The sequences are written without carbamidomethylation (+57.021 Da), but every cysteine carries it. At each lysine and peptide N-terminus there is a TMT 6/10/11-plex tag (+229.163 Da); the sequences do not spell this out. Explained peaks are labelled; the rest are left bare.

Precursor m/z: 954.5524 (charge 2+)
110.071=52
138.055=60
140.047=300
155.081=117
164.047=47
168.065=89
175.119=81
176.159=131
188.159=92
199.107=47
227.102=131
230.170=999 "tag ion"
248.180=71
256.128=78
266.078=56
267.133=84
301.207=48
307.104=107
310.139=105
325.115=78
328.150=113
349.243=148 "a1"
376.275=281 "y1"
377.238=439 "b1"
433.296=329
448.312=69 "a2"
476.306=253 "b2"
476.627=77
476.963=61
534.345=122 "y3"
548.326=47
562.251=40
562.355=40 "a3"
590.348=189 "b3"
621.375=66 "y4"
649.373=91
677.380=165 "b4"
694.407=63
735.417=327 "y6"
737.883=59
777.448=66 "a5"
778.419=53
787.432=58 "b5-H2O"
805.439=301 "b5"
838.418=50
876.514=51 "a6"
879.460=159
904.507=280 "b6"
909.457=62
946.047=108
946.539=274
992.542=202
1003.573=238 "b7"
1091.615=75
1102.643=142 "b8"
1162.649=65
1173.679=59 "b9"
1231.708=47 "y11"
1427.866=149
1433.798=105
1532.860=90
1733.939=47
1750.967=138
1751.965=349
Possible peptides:
  FVNSQVVVAGGSGTK (very strong)
Chemical formula: C79[13C]8H144N20[15N]2O25; Calculated mass: 1907.0882 Da; Error: +1.1 ppm; Cleavages seen: 12 of 14; Measured neutral mass: 1907.090 Da; Order not fixed by the main ion series: G13-T14

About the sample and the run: The sample is from Nematostella vectensis. Protein cleavage by trypsin. Spectrometer: Q Exactive.